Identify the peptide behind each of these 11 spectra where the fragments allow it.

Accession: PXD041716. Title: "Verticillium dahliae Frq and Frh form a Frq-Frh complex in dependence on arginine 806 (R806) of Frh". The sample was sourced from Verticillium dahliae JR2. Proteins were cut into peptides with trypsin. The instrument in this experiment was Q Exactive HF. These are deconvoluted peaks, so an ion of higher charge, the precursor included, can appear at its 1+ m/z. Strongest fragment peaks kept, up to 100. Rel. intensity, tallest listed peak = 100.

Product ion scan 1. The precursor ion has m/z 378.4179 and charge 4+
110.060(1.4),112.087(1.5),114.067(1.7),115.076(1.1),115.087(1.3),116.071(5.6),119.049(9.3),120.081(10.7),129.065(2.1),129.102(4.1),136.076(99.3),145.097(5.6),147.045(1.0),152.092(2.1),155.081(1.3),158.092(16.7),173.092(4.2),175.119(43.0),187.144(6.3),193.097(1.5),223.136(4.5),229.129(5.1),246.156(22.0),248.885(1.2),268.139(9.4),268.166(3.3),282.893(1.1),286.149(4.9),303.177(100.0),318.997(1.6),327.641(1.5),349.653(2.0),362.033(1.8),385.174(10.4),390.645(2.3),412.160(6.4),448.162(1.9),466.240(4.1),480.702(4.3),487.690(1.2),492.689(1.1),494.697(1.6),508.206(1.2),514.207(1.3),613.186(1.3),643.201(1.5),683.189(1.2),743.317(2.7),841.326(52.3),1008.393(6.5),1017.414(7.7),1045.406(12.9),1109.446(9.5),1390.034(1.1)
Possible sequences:
- ATLDISSDFGYGAR, carrying a calcium ion in place of two protons (+37.947 Da) at an undetermined site (0.90)
Assigned peaks: 303.18 is y(3); 136.08 is Y immonium; 841.33 is b(8); 175.12 is y(1); 246.16 is y(2); 158.09 is y(1)-NH3; 1045.41 is b(10); 120.08 is F immonium; 1017.41 is a(10); 412.16 is y(7) 2+; 145.10 is a(2); 229.13 is y(2)-NH3; 286.15 is y(3)-NH3; 173.09 is b(2); 466.24 is y(4); 268.17 is b(3)-H2O; 129.07 is int(GA); 152.09 is y(3) 2+; 112.09 is R-NH3 immonium; 155.08 is b(2)-H2O

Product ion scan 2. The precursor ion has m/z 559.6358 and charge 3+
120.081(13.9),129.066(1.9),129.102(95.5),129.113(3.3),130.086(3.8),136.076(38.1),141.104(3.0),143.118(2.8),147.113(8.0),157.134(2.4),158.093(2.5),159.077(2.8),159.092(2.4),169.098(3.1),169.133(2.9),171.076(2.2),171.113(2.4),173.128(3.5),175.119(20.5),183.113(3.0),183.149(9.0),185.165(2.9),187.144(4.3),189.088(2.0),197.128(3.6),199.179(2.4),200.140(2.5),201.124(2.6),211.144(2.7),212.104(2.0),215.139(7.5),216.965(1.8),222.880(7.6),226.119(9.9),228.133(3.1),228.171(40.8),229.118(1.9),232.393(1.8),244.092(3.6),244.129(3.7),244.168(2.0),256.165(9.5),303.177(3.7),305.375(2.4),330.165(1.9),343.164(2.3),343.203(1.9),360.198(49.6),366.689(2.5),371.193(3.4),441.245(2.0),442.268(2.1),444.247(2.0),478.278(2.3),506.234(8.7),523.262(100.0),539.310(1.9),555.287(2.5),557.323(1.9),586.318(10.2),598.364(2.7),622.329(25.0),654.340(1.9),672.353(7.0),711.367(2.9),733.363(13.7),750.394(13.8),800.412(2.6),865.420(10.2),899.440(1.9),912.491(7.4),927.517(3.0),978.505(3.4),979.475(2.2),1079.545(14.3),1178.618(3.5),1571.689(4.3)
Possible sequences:
- [+57.0215]-VVDKVTLDQVYGGAR (0.70)
Assigned peaks: 523.26 is y(5); 129.10 is a(1); 360.20 is y(4); 228.17 is a(2); 136.08 is Y immonium; 622.33 is y(6); 175.12 is y(1); 1079.55 is y(10); 750.39 is y(7); 733.36 is y(7)-NH3; 865.42 is y(8); 256.17 is b(2); 506.23 is y(5)-NH3; 215.14 is int(TL); 187.14 is int(TL-CO); 303.18 is y(3); 244.13 is int(DK); 244.09 is int(DQ); 197.13 is int(TL-H2O); 173.13 is int(VT-CO); 1178.62 is y(11); 371.19 is b(3); 978.51 is y(9); 129.11 is R immonium; 228.13 is int(QV); 927.52 is b(8); 183.11 is int(VT-H2O); 711.37 is y(13) 2+; 598.36 is b(5); 201.12 is int(VT); 158.09 is y(1)-NH3; 200.14 is int(QV-CO); 442.27 is int(VDKV); 444.25 is int(DKVT); 229.12 is int(LD); 330.17 is int(TLD); 129.07 is int(GA); 343.20 is a(3)

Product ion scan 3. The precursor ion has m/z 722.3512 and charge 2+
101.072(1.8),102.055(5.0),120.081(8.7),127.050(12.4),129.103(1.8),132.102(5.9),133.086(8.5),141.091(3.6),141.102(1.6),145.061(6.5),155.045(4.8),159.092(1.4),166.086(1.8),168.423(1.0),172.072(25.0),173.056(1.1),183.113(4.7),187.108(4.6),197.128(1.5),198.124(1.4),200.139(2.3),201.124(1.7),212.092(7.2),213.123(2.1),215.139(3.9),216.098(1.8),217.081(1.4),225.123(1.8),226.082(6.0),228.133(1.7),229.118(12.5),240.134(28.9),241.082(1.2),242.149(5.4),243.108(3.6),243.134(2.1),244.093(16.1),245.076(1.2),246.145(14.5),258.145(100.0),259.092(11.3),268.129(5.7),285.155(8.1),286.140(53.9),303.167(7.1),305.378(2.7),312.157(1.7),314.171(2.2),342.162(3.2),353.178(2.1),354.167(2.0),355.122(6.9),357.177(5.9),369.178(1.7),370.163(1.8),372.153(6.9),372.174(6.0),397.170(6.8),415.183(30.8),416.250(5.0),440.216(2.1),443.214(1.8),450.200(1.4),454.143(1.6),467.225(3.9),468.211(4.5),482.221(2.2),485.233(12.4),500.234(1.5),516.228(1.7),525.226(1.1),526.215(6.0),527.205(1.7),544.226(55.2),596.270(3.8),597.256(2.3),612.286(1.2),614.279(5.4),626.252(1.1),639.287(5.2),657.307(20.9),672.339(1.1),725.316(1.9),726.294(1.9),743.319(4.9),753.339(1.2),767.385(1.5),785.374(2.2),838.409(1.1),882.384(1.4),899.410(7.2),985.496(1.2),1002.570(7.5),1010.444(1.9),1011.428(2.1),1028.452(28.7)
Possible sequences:
- [+57.0215]-DLEELQNEIGNI (0.75)
- D[+57.0215]LEELQNEIGNI (0.10)
Protein: Tropomyosin (BJF96_g1428, A0A2J8D5W4)
Assigned peaks (top candidate): 258.15 is a(2); 544.23 is b(4); 286.14 is b(2); 415.18 is b(3); 1028.45 is b(8); 172.07 is int(GN); 657.31 is b(5); 244.09 is int(NE); 246.15 is y(2); 229.12 is y(2)-NH3; 485.23 is int(ELQN); 259.09 is int(EE); 285.16 is y(3)-H2O; 899.41 is b(7); 303.17 is y(3); 372.15 is int(QNE); 397.17 is b(3)-H2O; 145.06 is a(1); 526.22 is b(4)-H2O; 226.08 is int(NE-H2O); 372.17 is int(LEE); 132.10 is y(1); 357.18 is int(NEI); 268.13 is b(2)-H2O; 242.15 is int(LQ); 102.06 is E immonium; 416.25 is y(4); 215.14 is int(LE-CO); 243.11 is int(QN); 785.37 is b(6); 1011.43 is b(8)-NH3; 243.13 is int(LE); 354.17 is int(LEE-H2O); 1010.44 is b(8)-H2O; 216.10 is int(NE-CO); 101.07 is Q immonium; 225.12 is int(LE-H2O); 228.13 is y(2)-H2O; 516.23 is a(4); 500.23 is int(EELQ); 882.38 is b(7)-NH3; 241.08 is int(EE-H2O); 173.06 is b(1)

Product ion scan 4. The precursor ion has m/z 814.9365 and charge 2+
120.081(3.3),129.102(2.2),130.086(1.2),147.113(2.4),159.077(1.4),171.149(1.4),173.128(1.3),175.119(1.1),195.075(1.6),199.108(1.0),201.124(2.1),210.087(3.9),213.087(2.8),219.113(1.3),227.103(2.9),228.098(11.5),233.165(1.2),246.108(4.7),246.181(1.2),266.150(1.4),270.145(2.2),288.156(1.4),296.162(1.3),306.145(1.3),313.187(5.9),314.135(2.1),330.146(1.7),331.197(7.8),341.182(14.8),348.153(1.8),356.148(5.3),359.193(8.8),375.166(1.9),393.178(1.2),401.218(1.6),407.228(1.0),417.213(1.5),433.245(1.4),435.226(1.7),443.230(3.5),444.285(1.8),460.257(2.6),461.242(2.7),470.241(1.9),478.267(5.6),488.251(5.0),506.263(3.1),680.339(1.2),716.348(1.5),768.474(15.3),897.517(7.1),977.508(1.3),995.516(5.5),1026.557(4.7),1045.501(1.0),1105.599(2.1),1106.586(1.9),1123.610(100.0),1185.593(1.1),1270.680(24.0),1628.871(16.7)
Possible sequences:
- ASSLFPEEPARPTVK (0.99)
Modified residues: none; Molecular formula: C73H117N19O23; Precursor error: +0.9 ppm; Matched intensity: 82%
Assigned peaks: 1123.61 is y(10); 1270.68 is y(11); 1628.87 is precursor; 768.47 is y(7); 341.18 is b(4)-H2O; 228.10 is b(3)-H2O; 359.19 is b(4); 331.20 is a(4); 897.52 is y(8); 478.27 is a(5); 356.15 is int(PEE); 488.25 is b(5)-H2O; 1026.56 is y(9); 246.11 is b(3); 120.08 is F immonium; 506.26 is b(5); 227.10 is int(PE); 147.11 is y(1); 129.10 is y(1)-H2O; 270.15 is int(SSL-H2O); 1105.60 is y(10)-H2O; 201.12 is int(SL); 1106.59 is y(10)-NH3; 444.29 is y(4); 435.23 is int(SSLF); 159.08 is b(2); 288.16 is int(SSL); 173.13 is int(SL-CO); 130.09 is y(1)-NH3; 246.18 is y(2); 680.34 is int(PEEPAR); 1185.59 is b(11); 199.11 is int(PT)

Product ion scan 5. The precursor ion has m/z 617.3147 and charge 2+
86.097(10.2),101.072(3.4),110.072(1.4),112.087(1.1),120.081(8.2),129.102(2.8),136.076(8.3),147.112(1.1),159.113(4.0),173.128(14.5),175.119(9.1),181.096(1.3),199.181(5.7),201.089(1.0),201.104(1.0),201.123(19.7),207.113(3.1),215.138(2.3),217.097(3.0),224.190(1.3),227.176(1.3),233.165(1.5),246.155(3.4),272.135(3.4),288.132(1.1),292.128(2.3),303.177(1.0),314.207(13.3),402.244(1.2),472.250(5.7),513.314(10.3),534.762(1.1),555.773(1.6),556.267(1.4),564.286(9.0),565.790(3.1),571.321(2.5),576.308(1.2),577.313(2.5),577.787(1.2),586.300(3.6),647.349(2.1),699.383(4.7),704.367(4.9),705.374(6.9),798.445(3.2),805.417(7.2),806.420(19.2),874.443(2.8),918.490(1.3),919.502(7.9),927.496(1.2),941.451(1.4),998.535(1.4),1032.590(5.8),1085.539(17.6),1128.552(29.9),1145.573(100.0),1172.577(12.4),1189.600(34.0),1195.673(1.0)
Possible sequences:
- FSAEVQVPEAR as its M+1 isotope (0.90)
Modified residues: none; Molecular formula: C54H85N15O18; Matched intensity: 16%; Protein: ribonucleoside-diphosphate reductase (BJF96_g1039, A0A2J8EM31)
Assigned peaks: 1085.54 is y(10); 175.12 is y(1); 120.08 is F immonium; 472.25 is y(4); 699.38 is y(6); 101.07 is Q immonium; 246.16 is y(2); 798.45 is y(7); 207.11 is a(2); 217.10 is b(2)-H2O; 571.32 is y(5); 998.54 is y(9); 927.50 is y(8); 534.76 is y(10)-NH3 2+; 112.09 is R-NH3 immonium; 288.13 is b(3)-H2O

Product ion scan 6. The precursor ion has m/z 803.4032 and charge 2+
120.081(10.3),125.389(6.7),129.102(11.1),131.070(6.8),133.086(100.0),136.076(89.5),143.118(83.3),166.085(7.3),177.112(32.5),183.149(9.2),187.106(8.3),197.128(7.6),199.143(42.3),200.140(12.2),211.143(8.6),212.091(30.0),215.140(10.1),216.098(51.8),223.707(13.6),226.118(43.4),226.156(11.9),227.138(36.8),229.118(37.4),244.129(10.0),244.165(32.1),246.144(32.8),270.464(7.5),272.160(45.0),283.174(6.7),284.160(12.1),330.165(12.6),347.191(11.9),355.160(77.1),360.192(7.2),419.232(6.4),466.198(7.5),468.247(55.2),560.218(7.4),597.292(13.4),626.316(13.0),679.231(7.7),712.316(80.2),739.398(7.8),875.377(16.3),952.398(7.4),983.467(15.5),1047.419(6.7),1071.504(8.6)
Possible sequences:
- [+57.0215]-LTPQEIEDYLTNL (0.65)
Assigned peaks: 136.08 is Y immonium; 143.12 is a(1); 712.32 is int(PQEIED); 355.16 is int(PQE); 468.25 is int(PQEI); 272.16 is b(2); 229.12 is y(2)-NH3; 246.14 is y(2); 244.17 is a(2); 983.47 is b(8); 626.32 is b(5); 330.17 is y(3)-NH3; 347.19 is y(3); 739.40 is b(6)

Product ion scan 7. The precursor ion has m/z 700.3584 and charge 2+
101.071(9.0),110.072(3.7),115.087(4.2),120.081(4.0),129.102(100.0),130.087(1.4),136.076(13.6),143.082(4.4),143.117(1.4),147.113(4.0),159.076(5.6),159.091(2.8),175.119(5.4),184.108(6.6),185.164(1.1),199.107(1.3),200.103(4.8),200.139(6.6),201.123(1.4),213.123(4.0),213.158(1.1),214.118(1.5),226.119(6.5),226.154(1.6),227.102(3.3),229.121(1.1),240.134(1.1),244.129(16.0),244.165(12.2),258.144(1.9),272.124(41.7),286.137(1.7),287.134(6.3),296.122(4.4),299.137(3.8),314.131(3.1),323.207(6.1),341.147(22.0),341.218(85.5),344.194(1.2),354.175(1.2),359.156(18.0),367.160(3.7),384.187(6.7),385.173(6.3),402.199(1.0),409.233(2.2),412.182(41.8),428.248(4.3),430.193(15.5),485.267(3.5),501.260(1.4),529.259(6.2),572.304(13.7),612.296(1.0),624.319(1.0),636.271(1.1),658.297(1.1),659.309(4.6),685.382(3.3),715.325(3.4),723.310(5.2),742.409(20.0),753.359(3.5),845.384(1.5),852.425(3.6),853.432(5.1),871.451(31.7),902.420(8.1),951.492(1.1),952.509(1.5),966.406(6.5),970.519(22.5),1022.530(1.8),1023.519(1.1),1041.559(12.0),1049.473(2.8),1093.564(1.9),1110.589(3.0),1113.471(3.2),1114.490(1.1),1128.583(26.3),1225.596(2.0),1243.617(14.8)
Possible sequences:
- [+57.0215]-VDSAVEGLSGSPPK (0.85)
Modified residues: carbamidomethylation on the N-terminus; Molecular formula: C59H98N16O23; Precursor error: +2.3 ppm; Matched intensity: 76%; Protein: DUF6699 domain-containing protein (BJF96_g31, A0A2J8EHD7)
Assigned peaks: 129.10 is a(1); 341.22 is y(3); 412.18 is b(4)-H2O; 272.12 is b(2); 871.45 is y(9); 1128.58 is y(12); 970.52 is y(10); 341.15 is b(3)-H2O; 742.41 is y(8); 359.16 is b(3); 244.13 is a(2); 430.19 is b(4); 1243.62 is y(13); 572.30 is y(6); 244.17 is y(2); 1041.56 is y(11); 529.26 is b(5); 323.21 is y(3)-H2O; 159.08 is int(SA); 853.43 is y(9)-H2O; 428.25 is y(4); 147.11 is y(1); 485.27 is y(5); 715.33 is b(7); 685.38 is y(7); 1110.59 is y(12)-H2O; 1225.60 is y(13)-H2O; 258.14 is int(SAV); 286.14 is int(VEG); 226.15 is y(2)-H2O; 952.51 is y(10)-H2O; 201.12 is int(LS); 130.09 is y(1)-NH3; 658.30 is b(6); 240.13 is int(SAV-H2O); 402.20 is a(4)

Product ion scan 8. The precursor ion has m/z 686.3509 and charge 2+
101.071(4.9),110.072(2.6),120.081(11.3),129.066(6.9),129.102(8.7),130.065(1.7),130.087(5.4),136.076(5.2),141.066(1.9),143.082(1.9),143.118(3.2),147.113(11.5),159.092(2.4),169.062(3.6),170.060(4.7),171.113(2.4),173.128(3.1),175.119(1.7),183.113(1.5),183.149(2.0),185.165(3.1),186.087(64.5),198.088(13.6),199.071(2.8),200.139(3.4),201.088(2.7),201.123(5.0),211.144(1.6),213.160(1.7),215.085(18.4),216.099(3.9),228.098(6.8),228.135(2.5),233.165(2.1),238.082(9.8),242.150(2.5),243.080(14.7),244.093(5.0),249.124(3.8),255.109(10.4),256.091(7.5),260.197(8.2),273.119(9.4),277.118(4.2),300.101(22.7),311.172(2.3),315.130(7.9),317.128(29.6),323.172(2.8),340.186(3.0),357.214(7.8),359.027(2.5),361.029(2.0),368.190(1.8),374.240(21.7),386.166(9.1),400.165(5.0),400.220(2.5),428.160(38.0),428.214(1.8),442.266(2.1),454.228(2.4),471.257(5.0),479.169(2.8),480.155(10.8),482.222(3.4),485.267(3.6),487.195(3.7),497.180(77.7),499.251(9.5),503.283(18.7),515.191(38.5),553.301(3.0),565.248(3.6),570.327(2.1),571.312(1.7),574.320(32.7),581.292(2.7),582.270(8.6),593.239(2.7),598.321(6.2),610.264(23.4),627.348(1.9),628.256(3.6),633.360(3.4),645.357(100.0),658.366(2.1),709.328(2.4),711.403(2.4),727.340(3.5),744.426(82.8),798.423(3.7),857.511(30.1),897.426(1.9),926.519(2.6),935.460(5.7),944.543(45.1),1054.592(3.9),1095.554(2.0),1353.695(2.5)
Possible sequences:
- C[+39.9949]VGQSLVAAENIK (0.75)
Assigned peaks: 645.36 is y(6); 744.43 is y(7); 497.18 is b(5)-H2O; 186.09 is int(GQ); 944.54 is y(9); 515.19 is b(5); 428.16 is b(4); 574.32 is y(5); 857.51 is y(8); 610.26 is b(6)-H2O; 300.10 is b(3); 374.24 is y(3); 503.28 is y(4); 215.09 is a(2); 243.08 is b(2); 198.09 is int(QS-H2O); 147.11 is y(1); 255.11 is int(GQS-H2O); 273.12 is int(GQS); 386.17 is int(AAEN); 129.10 is y(1)-H2O; 260.20 is y(2); 315.13 is int(AEN); 357.21 is y(3)-NH3; 130.09 is y(1)-NH3; 400.17 is a(4); 201.12 is int(SL); 244.09 is int(EN); 101.07 is Q immonium; 216.10 is int(QS); 1054.59 is y(10)-H2O; 487.20 is a(5); 485.27 is y(4)-H2O; 727.34 is b(7); 200.14 is int(NI-CO); 143.12 is int(VA-CO); 185.17 is int(LV-CO); 173.13 is int(SL-CO); 201.09 is int(AE); 228.14 is int(NI); 242.15 is int(VAA); 709.33 is b(7)-H2O; 171.11 is int(VA); 627.35 is y(6)-H2O; 143.08 is int(AA); 428.21 is int(AENI); 213.16 is int(LV); 183.11 is int(SL-H2O)

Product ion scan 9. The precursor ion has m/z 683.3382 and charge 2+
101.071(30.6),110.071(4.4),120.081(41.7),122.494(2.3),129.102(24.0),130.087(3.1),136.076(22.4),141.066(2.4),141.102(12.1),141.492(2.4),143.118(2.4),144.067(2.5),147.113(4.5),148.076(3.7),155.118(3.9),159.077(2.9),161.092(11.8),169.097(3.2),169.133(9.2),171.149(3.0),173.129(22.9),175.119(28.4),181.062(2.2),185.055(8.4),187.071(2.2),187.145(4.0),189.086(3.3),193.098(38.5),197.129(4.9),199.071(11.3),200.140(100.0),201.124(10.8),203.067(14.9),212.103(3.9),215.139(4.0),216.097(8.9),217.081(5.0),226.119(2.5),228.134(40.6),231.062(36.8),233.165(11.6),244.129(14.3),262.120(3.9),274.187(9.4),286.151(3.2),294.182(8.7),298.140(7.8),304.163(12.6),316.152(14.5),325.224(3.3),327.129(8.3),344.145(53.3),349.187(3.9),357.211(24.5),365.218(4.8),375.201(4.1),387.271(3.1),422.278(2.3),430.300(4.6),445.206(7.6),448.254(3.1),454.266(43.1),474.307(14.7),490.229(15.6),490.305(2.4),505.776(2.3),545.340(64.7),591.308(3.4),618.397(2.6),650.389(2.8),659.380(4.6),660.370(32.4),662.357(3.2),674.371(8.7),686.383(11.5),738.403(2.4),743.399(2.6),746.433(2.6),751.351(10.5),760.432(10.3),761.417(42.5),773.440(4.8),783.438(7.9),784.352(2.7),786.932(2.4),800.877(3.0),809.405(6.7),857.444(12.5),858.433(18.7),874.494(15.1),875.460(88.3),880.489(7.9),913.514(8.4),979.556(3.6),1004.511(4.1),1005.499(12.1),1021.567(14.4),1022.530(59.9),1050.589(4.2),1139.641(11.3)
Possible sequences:
- DDLFNTN[+0.9840]ASIVR (0.98)
Modified residues: deamidation on N7; Molecular formula: C58H92N16O22; Precursor error: +3.4 ppm; Matched intensity: 49%; Protein: Malate dehydrogenase (BJF96_g5591, A0A2J8CJ05)
Assigned peaks: 875.46 is y(8); 545.34 is y(5); 1022.53 is y(9); 344.15 is b(3); 761.42 is y(7); 120.08 is F immonium; 231.06 is b(2); 660.37 is y(6); 175.12 is y(1); 173.13 is int(SI-CO); 858.43 is y(8)-NH3; 490.23 is int(DLFN); 203.07 is a(2); 474.31 is y(4); 316.15 is a(3); 857.44 is y(8)-H2O; 1005.50 is y(9)-NH3; 199.07 is int(TN[+0.9840]-H2O); 201.12 is int(SI); 274.19 is y(2); 216.10 is int(NT); 217.08 is int(TN[+0.9840]); 375.20 is int(LFN); 1004.51 is y(9)-H2O; 262.12 is int(FN); 189.09 is int(TN[+0.9840]-CO); 387.27 is y(3); 159.08 is int(AS); 743.40 is y(7)-H2O; 141.07 is int(AS-H2O); 187.07 is int(N[+0.9840]A)

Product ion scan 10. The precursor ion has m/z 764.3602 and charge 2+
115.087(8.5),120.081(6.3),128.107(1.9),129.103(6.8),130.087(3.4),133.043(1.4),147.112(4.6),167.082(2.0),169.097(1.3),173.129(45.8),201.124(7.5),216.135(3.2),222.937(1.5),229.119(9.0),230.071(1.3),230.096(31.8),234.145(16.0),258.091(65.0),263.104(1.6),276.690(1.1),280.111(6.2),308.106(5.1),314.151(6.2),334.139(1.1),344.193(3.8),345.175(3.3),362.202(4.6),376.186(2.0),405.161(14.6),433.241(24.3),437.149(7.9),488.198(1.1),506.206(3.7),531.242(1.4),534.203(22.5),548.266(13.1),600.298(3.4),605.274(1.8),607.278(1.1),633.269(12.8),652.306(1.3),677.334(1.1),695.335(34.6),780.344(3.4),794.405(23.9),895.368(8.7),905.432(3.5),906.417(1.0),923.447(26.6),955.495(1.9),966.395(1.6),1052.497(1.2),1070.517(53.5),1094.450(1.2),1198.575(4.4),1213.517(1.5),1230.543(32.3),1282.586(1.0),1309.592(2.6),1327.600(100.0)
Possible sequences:
- SIPC[+57.0215]FEVFDAQSK (0.99)
Modified residues: carbamidomethylation on C4; Molecular formula: C68H102N16O22S; Precursor error: -1.1 ppm; Matched intensity: 92%; Protein: Transketolase (BJF96_g2608, A0A2J8FS45)
Assigned peaks: 1327.60 is y(11); 258.09 is int(PC[+57.0215]); 1070.52 is y(9); 173.13 is a(2); 695.34 is y(6); 1230.54 is y(10); 230.10 is int(PC[+57.0215]-CO); 923.45 is y(8); 433.24 is y(4); 794.41 is y(7); 534.20 is int(PC[+57.0215]FE); 234.15 is y(2); 405.16 is int(PC[+57.0215]F); 548.27 is y(5); 633.27 is int(PC[+57.0215]FEV); 229.12 is int(EV); 437.15 is int(C[+57.0215]FE); 201.12 is b(2); 129.10 is y(1)-H2O; 120.08 is F immonium; 280.11 is int(C[+57.0215]F-CO); 308.11 is int(C[+57.0215]F); 362.20 is y(3); 147.11 is y(1); 344.19 is y(3)-H2O; 905.43 is y(8)-H2O; 130.09 is y(1)-NH3; 780.34 is int(PC[+57.0215]FEVF); 345.18 is y(3)-NH3; 216.14 is y(2)-H2O; 1309.59 is y(11)-H2O; 376.19 is int(FEV); 605.27 is b(5); 263.10 is int(FD); 1213.52 is y(10)-NH3; 531.24 is y(5)-NH3; 133.04 is C(cam) immonium; 1052.50 is y(9)-H2O; 334.14 is int(FDA); 906.42 is y(8)-NH3

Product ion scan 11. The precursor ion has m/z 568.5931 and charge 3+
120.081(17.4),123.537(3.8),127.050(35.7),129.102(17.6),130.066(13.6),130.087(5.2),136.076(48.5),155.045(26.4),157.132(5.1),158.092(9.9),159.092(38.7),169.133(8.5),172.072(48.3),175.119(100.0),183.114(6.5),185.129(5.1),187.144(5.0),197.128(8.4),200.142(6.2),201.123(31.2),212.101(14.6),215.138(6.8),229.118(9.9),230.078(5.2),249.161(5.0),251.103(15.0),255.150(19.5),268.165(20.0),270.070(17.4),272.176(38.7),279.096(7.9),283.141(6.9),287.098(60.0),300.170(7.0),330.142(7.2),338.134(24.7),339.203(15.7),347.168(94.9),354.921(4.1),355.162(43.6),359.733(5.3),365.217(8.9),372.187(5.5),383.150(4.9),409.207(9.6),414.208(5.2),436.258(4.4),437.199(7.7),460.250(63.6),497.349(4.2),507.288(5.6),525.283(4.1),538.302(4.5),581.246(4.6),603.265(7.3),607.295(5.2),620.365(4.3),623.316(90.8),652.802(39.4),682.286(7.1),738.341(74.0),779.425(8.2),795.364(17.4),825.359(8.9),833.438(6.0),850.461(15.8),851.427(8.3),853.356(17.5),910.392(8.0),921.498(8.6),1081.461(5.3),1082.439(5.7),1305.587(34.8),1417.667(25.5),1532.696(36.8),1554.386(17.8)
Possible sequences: unknown